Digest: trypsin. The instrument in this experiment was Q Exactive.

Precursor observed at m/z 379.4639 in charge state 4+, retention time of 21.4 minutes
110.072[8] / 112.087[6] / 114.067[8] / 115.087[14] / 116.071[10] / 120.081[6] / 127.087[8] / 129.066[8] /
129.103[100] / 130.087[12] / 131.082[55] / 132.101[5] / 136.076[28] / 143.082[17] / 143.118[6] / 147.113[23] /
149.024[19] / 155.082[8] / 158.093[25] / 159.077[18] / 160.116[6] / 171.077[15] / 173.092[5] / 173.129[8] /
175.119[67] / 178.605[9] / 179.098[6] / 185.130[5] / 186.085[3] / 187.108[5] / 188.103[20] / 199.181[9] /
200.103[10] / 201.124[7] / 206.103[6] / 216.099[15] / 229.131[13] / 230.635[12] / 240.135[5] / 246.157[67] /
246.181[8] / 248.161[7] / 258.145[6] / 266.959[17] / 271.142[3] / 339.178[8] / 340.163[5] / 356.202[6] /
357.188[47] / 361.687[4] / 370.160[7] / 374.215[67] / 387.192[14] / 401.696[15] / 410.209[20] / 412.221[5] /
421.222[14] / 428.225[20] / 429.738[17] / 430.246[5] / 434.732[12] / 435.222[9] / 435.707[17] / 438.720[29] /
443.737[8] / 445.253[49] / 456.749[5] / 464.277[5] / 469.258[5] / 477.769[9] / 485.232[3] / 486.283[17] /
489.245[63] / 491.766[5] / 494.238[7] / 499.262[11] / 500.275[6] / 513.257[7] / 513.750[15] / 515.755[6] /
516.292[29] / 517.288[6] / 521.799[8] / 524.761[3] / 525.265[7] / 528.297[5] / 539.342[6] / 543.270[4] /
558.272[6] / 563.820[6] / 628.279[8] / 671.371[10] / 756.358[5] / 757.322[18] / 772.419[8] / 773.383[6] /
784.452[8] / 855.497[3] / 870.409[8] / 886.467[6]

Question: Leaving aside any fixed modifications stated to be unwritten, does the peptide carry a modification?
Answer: None.

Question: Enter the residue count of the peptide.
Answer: A total of 14 residues.

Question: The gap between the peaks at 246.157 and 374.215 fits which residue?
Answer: A difference of 128.058 is observed; it matches glutamine (Q), residue mass 128.059.

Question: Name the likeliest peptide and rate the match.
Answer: NTKKEGDLLAAQAR
How sure: very high

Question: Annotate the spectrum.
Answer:
- 175.119: y1
- 246.157: y2
- 374.215: y3
- 445.253: y4
- 516.292: y5
- 216.099: b2
- 773.383: b7
- 387.192: b7 2+
- 886.467: b8
- 443.737: b8 2+
- 500.275: b9 2+
- 158.093: y1-NH3
- 229.131: y2-NH3
- 356.202: y3-H2O
- 357.188: y3-NH3
- 179.098: y3-NH3 2+
- 428.225: y4-NH3
- 499.262: y5-NH3
- 756.358: b7-NH3
- 434.732: b8-H2O 2+
- 435.222: b8-NH3 2+
- 491.766: b9-NH3 2+
- 188.103: a2
- 271.142: int. AAQ
- 112.087: immonium R-NH3

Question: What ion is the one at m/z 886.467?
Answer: The ion at m/z 886.467 is b8, corresponding to the first 8 residues (NTKKEGDL), charge 1+.

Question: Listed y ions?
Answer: y1, y2, y3, y4 and y5.

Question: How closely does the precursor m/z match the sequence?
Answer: The computed m/z is 379.4626; the error is therefore +3.5 ppm.

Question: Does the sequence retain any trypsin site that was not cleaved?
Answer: Cleavage was missed after K3 and K4, for a total of 2.